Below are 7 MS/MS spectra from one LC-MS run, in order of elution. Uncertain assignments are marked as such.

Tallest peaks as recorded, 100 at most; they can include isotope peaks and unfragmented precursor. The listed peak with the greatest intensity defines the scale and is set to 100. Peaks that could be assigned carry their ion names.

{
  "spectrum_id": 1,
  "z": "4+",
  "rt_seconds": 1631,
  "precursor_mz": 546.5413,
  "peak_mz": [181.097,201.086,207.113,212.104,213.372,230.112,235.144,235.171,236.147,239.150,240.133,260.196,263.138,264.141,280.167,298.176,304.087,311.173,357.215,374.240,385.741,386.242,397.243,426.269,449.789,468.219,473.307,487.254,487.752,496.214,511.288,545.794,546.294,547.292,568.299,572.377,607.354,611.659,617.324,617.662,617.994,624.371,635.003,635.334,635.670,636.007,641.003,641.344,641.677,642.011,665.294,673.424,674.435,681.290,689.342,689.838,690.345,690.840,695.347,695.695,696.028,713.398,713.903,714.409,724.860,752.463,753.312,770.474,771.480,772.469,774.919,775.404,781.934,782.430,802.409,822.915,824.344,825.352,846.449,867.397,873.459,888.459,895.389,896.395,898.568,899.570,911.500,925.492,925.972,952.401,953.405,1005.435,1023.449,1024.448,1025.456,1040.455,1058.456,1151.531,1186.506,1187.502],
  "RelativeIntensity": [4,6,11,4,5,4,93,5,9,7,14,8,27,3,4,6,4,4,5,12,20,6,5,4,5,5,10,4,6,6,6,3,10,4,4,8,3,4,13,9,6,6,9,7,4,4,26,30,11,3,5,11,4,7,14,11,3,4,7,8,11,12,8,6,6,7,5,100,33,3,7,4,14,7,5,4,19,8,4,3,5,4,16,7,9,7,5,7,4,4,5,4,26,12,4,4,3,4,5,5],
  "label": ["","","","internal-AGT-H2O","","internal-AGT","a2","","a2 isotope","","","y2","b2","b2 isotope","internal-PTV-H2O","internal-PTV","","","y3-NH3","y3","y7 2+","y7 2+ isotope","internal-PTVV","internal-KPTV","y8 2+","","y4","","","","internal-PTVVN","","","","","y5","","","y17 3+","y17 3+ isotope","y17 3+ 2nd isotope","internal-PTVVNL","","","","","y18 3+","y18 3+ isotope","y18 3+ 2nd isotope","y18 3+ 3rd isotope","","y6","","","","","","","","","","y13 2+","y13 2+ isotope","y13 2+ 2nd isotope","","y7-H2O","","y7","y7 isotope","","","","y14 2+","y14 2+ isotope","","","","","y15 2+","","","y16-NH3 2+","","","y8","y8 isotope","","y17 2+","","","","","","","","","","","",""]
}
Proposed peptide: VYAGTEHGQE[+14.0157]AQKPTVVNLK
Certainty: leaning
Could also be: none

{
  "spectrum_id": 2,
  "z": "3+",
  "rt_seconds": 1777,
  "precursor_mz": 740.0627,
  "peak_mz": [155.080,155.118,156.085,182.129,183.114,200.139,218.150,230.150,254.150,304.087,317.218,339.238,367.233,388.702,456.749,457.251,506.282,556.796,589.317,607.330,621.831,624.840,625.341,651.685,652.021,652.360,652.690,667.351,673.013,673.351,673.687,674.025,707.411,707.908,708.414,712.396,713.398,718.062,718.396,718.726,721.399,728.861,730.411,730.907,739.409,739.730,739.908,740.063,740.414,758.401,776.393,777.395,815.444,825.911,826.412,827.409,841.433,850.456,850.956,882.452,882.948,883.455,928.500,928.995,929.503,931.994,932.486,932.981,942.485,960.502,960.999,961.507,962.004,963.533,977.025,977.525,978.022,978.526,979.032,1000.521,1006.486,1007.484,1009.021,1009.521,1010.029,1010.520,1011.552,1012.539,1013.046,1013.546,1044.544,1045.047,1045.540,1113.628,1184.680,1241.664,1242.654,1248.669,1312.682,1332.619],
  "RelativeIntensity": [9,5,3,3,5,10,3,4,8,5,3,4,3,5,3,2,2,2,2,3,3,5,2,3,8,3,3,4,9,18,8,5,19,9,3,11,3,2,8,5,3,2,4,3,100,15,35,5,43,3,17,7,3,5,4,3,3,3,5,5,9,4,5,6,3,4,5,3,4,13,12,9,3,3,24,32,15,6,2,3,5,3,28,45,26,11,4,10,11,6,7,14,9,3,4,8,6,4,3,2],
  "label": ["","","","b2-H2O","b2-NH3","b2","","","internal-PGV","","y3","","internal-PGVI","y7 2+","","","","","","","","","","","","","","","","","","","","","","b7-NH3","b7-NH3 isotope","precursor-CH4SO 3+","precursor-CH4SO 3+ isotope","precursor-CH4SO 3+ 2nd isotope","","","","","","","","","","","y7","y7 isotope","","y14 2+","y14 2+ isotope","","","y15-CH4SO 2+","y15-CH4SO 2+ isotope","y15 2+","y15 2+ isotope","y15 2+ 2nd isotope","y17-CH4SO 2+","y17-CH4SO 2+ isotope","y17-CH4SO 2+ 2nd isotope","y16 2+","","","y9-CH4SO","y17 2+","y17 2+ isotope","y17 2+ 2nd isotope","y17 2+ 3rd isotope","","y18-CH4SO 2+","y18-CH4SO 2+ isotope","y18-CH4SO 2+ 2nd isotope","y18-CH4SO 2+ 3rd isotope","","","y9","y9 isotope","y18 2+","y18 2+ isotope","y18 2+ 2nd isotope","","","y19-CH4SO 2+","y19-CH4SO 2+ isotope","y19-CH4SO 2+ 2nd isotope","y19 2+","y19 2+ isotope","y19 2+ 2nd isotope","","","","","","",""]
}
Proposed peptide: KAPGVIYREPVTEPM[+15.9949]QSGIK isolated at M+2
Certainty: fairly confident
Could also be: none
Molecular formula: C98H162N26O30S
Bonds covered: 9 of 19

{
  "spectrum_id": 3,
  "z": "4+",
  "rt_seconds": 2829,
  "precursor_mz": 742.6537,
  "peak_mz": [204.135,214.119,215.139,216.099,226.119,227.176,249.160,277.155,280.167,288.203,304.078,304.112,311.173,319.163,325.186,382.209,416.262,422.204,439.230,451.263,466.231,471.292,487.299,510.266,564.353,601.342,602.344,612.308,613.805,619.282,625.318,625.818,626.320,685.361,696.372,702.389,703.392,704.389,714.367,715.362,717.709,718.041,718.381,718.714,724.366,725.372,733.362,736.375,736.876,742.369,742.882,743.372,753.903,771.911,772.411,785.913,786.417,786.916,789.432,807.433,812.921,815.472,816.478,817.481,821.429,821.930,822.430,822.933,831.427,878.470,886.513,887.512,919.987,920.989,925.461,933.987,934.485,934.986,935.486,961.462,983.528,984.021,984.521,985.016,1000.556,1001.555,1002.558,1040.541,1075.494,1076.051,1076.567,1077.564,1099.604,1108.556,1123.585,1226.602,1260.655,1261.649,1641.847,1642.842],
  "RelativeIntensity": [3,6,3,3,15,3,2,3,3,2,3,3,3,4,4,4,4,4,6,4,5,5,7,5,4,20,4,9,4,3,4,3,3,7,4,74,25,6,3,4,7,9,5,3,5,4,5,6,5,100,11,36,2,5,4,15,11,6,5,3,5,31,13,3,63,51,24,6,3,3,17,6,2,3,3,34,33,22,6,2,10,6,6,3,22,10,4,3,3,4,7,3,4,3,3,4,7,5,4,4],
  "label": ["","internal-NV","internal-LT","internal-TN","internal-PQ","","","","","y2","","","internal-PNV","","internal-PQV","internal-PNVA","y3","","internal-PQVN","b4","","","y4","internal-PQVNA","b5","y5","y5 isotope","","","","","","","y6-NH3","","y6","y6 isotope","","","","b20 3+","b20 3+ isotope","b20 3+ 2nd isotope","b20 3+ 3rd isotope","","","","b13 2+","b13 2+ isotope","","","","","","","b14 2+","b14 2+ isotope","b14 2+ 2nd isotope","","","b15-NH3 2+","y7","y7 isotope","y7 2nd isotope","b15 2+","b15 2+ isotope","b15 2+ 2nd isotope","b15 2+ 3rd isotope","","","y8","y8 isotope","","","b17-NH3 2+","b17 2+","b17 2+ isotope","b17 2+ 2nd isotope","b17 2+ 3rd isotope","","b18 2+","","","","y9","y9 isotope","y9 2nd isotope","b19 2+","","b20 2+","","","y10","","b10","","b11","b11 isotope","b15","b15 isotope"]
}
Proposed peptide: VLTHIM[+15.9949]NLANHPNVAPQVNAITNAQLR isolated at M+2
Certainty: confident
Could also be: none
Molecular formula: C128H213N41O38S
Bonds covered: 16 of 26

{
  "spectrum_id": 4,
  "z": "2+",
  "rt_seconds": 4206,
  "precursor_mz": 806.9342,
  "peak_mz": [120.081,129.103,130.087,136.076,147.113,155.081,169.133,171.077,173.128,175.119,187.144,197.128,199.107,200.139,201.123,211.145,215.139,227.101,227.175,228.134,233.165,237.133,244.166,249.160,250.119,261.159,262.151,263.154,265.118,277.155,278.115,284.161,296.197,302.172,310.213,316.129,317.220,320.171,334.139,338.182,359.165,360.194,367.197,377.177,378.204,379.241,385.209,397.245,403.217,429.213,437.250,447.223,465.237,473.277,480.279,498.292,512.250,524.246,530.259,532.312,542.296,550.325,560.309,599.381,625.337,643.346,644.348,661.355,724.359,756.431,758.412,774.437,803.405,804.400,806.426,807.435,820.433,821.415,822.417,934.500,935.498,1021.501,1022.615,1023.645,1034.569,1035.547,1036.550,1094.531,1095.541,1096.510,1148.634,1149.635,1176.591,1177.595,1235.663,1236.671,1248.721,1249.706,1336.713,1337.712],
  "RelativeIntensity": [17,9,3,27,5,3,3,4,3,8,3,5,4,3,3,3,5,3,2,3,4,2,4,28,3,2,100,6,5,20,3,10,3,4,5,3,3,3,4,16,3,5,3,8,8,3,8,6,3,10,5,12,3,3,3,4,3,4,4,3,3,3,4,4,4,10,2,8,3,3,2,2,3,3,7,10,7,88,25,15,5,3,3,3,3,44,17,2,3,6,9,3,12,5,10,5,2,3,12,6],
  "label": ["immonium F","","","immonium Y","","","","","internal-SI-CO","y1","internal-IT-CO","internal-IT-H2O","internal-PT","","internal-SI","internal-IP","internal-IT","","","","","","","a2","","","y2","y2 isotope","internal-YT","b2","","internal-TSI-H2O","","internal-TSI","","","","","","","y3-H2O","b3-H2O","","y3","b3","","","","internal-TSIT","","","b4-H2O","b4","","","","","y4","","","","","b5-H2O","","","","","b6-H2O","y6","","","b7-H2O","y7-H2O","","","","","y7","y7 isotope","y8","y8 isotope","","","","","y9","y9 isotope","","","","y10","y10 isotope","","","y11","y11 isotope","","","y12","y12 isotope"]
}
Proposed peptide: LYTSITIPTVFN[+0.9840]SR
Certainty: confident
Could also be: none
Molecular formula: C74H117N17O23
Bonds covered: 11 of 13

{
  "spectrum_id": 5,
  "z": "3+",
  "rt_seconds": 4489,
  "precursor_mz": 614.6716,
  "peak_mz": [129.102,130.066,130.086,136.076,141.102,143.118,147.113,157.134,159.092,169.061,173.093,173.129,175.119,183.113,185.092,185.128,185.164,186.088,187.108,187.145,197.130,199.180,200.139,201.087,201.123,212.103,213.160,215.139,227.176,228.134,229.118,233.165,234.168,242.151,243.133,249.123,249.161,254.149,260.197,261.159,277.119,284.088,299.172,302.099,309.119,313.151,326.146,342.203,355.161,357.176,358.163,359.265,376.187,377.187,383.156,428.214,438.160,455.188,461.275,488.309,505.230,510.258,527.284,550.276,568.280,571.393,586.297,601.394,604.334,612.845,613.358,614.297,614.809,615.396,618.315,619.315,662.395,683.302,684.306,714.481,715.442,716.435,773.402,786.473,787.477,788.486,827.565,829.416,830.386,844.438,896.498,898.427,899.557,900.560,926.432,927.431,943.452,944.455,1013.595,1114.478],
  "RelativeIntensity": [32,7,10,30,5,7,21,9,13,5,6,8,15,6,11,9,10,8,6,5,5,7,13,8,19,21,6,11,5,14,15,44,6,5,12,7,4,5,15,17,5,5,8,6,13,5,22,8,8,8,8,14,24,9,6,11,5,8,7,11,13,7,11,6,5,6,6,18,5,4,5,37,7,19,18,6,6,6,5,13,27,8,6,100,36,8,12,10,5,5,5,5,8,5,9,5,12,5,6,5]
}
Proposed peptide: no peptide assigned

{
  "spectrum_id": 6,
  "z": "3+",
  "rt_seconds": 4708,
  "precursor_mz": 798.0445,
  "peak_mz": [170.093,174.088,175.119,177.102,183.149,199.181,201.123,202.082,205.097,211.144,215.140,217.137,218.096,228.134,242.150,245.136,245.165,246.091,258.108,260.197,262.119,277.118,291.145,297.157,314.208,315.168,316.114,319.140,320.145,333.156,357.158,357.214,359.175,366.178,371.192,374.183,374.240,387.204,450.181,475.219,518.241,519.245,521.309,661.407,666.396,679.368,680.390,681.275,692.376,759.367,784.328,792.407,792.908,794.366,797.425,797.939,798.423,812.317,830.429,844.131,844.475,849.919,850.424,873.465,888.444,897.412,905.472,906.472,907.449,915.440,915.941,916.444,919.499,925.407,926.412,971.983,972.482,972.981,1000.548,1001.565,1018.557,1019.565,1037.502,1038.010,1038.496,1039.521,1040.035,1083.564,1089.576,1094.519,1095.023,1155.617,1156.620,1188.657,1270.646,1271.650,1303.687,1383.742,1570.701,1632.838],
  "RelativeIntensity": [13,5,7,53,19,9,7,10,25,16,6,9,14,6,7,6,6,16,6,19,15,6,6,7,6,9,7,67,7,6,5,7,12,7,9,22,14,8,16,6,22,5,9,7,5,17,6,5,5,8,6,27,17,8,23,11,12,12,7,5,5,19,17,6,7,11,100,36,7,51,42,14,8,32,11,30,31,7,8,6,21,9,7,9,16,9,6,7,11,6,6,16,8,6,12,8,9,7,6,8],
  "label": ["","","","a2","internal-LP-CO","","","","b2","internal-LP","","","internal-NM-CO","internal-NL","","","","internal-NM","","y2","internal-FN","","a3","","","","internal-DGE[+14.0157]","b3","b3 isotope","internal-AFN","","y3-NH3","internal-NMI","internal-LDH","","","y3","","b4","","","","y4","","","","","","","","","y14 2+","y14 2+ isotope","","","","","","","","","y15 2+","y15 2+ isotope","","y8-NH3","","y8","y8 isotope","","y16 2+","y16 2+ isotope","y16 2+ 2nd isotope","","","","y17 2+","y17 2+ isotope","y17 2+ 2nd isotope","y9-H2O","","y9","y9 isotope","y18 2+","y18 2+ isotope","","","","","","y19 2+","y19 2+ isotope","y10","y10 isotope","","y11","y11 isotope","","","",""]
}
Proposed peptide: GFNMIMDGE[+14.0157]LDHLPESAFNLK
Certainty: fairly confident
Could also be: none
Molecular formula: C106H162N26O33S2
Bonds covered: 13 of 20

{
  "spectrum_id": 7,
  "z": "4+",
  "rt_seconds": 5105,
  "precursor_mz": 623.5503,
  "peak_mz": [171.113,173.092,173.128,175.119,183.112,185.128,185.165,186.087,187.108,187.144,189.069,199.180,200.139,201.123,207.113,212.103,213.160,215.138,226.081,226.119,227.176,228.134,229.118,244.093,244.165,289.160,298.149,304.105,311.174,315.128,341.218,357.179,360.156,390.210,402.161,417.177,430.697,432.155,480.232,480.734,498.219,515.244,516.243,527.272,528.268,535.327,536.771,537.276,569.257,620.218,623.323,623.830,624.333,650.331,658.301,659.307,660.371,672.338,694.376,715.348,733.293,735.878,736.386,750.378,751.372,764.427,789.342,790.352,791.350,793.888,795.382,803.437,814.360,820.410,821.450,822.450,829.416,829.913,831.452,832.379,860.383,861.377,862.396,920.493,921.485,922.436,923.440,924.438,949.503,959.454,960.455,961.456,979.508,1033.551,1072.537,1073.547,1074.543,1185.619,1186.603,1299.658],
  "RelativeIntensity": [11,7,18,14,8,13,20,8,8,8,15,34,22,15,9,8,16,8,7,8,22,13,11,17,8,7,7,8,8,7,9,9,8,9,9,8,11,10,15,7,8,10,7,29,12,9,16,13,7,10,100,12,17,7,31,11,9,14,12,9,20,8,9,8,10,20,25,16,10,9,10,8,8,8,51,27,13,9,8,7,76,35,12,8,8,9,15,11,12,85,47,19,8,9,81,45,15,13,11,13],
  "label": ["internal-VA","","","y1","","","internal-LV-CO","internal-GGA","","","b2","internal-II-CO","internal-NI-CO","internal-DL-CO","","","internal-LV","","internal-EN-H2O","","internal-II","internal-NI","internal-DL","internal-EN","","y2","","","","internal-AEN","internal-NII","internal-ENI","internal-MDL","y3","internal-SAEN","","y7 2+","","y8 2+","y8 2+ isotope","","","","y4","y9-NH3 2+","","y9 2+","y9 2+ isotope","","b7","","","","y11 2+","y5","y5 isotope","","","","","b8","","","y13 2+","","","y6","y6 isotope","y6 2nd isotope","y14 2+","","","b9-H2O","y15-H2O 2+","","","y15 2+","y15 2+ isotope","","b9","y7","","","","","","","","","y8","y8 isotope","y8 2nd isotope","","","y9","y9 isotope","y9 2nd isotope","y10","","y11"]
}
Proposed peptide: GMGGAMDLVASAENIIVAMMHTNR isolated at M+2
Certainty: confident
Could also be: none
Molecular formula: C102H173N31O33S4
Bonds covered: 17 of 23
Protein: 3-oxoacid CoA-transferase subunit B (SAMN05192540_1244, A0A1H4LAF2)
Position in protein: 124-147

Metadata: In terms of species, the sample is from Maribacter sp. MAR_2009_72. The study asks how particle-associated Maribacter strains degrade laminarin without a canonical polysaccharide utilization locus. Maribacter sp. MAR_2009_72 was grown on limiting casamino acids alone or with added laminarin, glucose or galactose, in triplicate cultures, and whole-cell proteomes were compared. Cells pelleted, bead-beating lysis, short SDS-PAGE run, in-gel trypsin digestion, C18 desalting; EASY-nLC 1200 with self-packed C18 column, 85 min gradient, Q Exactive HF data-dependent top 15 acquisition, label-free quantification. Protease: trypsin. Setup: Q Exactive HF, HCD.